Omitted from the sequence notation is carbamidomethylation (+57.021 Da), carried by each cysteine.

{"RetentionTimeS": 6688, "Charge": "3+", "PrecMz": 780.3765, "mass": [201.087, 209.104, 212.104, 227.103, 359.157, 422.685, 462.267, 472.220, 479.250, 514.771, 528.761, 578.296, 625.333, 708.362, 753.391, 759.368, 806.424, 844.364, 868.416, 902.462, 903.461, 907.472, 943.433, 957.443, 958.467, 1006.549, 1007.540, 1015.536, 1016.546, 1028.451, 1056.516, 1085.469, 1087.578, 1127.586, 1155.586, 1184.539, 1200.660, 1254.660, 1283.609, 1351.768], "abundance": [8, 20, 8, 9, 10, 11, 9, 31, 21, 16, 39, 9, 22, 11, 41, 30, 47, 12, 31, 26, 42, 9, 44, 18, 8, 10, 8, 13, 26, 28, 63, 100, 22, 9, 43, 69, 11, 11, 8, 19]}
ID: VPRDVTCDLVVGCDGAYSTVR (good, 90%)
Elemental formula: C97H159N29O34S2
Error: +1.3 ppm
Backbone bonds with an ion: 9 of 20
Protein match: Kynurenine 3-monooxygenase (Kmo, Q91WN4)
Residues: 154-174
Organism: Mus musculus
Observed mass: 2338.108 Da
Residues the ladder does not order: V1-D8, G15-A16, S18-R21
Labelled peaks: 462.267: y4+; 472.220: b8++; 528.761: b9++; 578.296: b10++; 625.333: y5+; 753.391: y7+; 868.416: y8+; 943.433: b8+; 1028.451: y9+; 1056.516: b9+; 1085.469: y10+; 1127.586: a10+; 1155.586: b10+; 1184.539: y11+; 1254.660: b11+; 1283.609: y12+

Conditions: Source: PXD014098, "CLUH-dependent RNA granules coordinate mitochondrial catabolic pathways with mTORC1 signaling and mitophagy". Material from Mus musculus was analysed. Sample conditions: material: primary hepatocytes; genotype: liver-specific Cluh knockout. Digest: trypsin. The measurements used Q Exactive as the mass spectrometer and HCD for fragmentation.